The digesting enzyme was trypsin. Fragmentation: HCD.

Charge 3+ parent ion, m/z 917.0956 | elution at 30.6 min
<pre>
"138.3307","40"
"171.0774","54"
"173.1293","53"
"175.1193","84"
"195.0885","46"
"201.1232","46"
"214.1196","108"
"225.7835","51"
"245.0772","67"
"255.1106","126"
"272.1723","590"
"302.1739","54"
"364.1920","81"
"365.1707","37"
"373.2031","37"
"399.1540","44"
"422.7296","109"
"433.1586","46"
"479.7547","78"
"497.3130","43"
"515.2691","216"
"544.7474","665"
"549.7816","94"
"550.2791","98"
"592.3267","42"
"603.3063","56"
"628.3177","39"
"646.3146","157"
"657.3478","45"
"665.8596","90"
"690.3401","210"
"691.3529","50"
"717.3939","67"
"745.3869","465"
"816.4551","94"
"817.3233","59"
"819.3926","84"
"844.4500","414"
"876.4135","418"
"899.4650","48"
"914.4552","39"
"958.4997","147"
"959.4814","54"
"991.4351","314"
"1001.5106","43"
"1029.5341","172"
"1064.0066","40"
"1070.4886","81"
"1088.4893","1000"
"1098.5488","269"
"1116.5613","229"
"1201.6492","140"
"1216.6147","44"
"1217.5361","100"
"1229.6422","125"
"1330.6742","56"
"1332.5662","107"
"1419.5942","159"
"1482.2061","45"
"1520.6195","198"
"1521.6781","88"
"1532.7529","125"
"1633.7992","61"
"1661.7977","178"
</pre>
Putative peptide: RATSETVVNASITSDEPN(+0.98)GESTTEPR (prob. 0.99)
Formula: C110H181N33O49
Calculated mass: 2748.2686 Da
Intensity explained: 89%
Backbone bonds with an ion: 18 of 25
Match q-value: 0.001
Assignments:
173.1293 → int TV-CO
175.1193 → y1
201.1232 → int TV
214.1196 → int VN
245.0772 → int DE
272.1723 → y2
302.1739 → int SIT
364.1920 → b7-H2O++
399.1540 → int EPN(+0.98)G
422.7296 → b8++
433.1586 → int TSDE
479.7547 → b9++
515.2691 → b10++
544.7474 → y10++
549.7816 → b11-H2O++
550.2791 → b11-NH3++
603.3063 → y5
646.3146 → b6
657.3478 → b13-NH3++
665.8596 → b13++
690.3401 → y6
717.3939 → a7
745.3869 → b7
816.4551 → a8
819.3926 → y7
844.4500 → b8
876.4135 → y8
958.4997 → b9
991.4351 → y9
1029.5341 → b10
1070.4886 → y10-H2O
1088.4893 → y10
1098.5488 → b11-H2O
1116.5613 → b11
1201.6492 → a12
1217.5361 → y11
1229.6422 → b12
1330.6742 → b13
1332.5662 → y12
1419.5942 → y13
1520.6195 → y14
1532.7529 → b15
1633.7992 → a16
1661.7977 → b16